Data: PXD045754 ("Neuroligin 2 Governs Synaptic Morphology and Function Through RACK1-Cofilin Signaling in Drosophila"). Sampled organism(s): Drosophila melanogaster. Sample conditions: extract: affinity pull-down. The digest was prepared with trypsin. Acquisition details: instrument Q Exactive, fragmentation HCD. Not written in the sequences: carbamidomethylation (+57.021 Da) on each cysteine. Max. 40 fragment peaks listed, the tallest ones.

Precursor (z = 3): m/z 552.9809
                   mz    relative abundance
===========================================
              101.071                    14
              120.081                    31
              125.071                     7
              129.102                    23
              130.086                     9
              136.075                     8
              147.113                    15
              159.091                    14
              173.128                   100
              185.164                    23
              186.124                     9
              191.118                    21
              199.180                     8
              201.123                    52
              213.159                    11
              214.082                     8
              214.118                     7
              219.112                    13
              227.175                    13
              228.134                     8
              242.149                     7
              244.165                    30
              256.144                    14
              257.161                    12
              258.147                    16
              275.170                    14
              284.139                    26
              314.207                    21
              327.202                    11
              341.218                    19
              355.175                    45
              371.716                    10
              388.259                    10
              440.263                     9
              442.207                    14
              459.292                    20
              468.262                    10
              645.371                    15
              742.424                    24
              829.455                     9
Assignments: 147.113 -> y(1), 275.170 -> y(2), 388.259 -> y(3), 459.292 -> y(4), 645.371 -> y(5), 742.424 -> y(6), 371.716 -> y(6) 2+, 829.455 -> y(7), 201.123 -> b(2), 314.207 -> b(3), 129.102 -> y(1)-H2O, 130.086 -> y(1)-NH3, 257.161 -> y(2)-H2O, 258.147 -> y(2)-NH3, 173.128 -> a(2), 185.164 -> internal VL-CO, 213.159 -> internal VL, 242.149 -> internal IQ, 256.144 -> internal PW-CO, 284.139 -> internal PW, 355.175 -> internal PWA, 442.207 -> internal SPWA, 468.262 -> internal PWAI, 101.071 -> Imm-Q, 159.091 -> Imm-W
Peptide: TVLVSGSALSPWAIQK
Confidence in the match: 99%
Lower-ranked matches: nothing close
Mods: none
Monoisotopic mass: 1655.9247 Da
Precursor mass error: -2.3 ppm
Cleavages seen: 9 of 15
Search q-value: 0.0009